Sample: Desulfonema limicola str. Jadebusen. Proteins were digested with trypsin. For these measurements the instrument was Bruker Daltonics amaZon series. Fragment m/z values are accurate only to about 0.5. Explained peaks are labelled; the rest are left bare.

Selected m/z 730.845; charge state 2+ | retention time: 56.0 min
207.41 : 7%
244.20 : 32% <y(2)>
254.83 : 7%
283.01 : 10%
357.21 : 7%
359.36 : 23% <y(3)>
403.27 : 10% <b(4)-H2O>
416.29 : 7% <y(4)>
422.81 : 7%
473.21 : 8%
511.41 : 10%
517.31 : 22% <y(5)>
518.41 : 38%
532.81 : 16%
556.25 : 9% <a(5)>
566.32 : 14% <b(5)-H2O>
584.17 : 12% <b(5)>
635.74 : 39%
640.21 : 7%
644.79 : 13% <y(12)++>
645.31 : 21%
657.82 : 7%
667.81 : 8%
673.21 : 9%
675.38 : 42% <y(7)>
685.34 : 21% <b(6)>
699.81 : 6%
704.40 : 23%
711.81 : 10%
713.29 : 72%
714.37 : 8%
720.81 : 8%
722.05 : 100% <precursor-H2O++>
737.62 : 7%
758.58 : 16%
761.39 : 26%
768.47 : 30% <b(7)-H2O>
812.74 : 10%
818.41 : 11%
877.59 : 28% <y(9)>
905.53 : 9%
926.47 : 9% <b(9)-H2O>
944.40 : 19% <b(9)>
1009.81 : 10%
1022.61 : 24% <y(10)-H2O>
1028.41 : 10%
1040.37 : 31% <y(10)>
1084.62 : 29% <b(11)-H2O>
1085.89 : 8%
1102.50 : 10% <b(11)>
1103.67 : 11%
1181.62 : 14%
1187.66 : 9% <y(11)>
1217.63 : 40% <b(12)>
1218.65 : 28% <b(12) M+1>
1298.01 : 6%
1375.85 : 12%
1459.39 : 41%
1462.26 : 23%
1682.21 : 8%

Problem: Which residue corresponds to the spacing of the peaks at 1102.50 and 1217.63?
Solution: Gap of 115.13 observed, consistent with residue mass 115.03 for aspartate (D).

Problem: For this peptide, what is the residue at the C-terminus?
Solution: Lysine (K).

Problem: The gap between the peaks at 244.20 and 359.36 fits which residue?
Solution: gap=115.16; residue=aspartate (D); residue mass=115.03

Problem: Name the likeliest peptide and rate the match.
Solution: ATTFYTTGTTGDPK (0.99)

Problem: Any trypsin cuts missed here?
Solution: None present.

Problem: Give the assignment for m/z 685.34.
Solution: Ion b(6) is the peak at m/z 685.34: the first 6 residues (ATTFYT), charge 1+.